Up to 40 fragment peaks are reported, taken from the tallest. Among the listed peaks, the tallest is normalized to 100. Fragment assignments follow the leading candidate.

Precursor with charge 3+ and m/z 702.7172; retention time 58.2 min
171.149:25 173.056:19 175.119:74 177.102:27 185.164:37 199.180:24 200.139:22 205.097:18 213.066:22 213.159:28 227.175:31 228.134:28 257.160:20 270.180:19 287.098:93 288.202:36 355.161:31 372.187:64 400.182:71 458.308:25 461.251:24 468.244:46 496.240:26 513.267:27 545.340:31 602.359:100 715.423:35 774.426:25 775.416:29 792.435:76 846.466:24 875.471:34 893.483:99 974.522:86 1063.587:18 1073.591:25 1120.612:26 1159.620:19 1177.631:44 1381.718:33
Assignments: 173.056 (b2) | 175.119 (y1) | 177.102 (internal-GF-CO) | 185.164 (internal-LV-CO) | 199.180 (internal-LI-CO) | 200.139 (internal-NL-CO) | 205.097 (internal-GF) | 213.159 (internal-LV) | 227.175 (internal-LI) | 228.134 (internal-NL) | 270.180 (internal-LVG) | 287.098 (b3) | 288.202 (y2) | 372.187 (a4) | 400.182 (b4) | 458.308 (y4) | 496.240 (b5-NH3) | 513.267 (b5) | 545.340 (y5) | 602.359 (y6) | 774.426 (y7-H2O) | 775.416 (y7-NH3) | 792.435 (y7) | 875.471 (y8-H2O) | 893.483 (y8) | 1063.587 (y10) | 1120.612 (y11) | 1159.620 (y12-H2O) | 1177.631 (y12) | 1381.718 (y14)
Hits:
1. GDNLILVGFGGGLTW[Trp->Kynurenin]GSAVIR (highly likely)
Mods: oxidation to kynurenine on W15 | Formula: C95H152N26O28 | From protein: Beta-ketoacyl-[acyl-carrier-protein] synthase III (fabH, A3DDZ1) | Organism: Acetivibrio thermocellus | Precursor neutral mass: 2105.130 Da | Order not fixed by the main ion series: G1-D2, L6-V7, G8-F9, G12-L13, A18-V19

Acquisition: The sample: organism: SEM1b microbial consortium (Ruminiclostridium thermocellum, Coprothermobacter proteolyticus, Methanothermobacter thermautotrophicus and others); material: cells from culture; medium: spruce cellulose medium; time: 13 h. The digest was prepared with trypsin. Instrument = Q Exactive; fragmentation = HCD.